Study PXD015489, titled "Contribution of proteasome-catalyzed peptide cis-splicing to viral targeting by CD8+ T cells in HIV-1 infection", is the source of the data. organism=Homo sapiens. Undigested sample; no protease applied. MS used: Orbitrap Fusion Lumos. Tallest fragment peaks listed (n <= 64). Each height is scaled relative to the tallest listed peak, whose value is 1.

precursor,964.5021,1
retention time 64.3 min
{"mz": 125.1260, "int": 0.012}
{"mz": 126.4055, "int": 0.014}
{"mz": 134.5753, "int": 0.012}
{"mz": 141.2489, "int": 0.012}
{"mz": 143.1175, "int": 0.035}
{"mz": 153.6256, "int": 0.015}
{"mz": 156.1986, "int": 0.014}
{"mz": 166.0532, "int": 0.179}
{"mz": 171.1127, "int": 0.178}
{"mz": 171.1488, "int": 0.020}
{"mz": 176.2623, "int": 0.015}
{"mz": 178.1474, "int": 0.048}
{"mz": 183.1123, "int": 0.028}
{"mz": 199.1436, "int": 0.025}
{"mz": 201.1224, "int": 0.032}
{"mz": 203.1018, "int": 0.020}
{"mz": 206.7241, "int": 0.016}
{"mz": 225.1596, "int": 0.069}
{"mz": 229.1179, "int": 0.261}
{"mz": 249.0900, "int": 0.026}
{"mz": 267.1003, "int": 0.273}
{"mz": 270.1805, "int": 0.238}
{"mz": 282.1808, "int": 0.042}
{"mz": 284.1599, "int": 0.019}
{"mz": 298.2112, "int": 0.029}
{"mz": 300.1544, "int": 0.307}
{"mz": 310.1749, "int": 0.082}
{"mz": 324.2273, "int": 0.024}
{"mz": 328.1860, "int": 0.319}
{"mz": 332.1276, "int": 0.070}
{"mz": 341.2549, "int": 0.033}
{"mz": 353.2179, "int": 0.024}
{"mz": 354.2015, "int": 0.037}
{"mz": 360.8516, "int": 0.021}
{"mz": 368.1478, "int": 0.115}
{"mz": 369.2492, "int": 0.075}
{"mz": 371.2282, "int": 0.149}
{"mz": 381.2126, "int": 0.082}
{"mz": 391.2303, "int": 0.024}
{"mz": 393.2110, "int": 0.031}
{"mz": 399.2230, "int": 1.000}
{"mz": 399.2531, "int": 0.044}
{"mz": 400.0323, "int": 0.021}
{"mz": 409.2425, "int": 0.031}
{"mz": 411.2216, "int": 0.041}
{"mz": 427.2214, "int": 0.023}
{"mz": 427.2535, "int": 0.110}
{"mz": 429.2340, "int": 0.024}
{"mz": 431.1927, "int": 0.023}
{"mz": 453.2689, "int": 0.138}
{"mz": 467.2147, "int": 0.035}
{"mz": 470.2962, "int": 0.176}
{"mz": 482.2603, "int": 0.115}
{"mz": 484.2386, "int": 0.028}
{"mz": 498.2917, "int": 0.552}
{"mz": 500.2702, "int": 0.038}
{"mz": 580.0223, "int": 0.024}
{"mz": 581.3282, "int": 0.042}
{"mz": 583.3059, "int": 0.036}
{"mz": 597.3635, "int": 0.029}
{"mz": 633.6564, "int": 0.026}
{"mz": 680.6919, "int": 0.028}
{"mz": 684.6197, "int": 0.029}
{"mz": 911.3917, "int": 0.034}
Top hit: VAVEVVTTM[Oxidation] (0.99)
PTMs: oxidation on M9; Precursor error: +0.1 ppm; Backbone bonds with an ion: 7 of 8; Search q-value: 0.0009; Source protein: (E3-independent) E2 ubiquitin-conjugating enzyme (UBE2O, Q9C0C9); Location: 544-552; Species: Homo sapiens; Measured neutral mass: 963.495 Da; Order not shown by the fragments: V1-A2
What each peak is: 166.0532 y1; 267.1003 y2; 368.1478 y3; 467.2147 y4; 171.1127 b2; 270.1805 b3; 399.2230 b4; 498.2917 b5; 597.3635 b6; 203.1018 y2-CH4SO; 249.0900 y2-H2O; 381.2126 b4-H2O; 143.1175 a2; 371.2282 a4; 470.2962 a5; 171.1488 int. VV-CO; 183.1123 int. VT-H2O; 199.1436 int. VV; 201.1224 int. VT; 229.1179 int. VE; 300.1544 int. AVE; 310.1749 int. VEV-H2O; 328.1860 int. VEV; 427.2535 int. VEVV; 429.2340 int. EVVT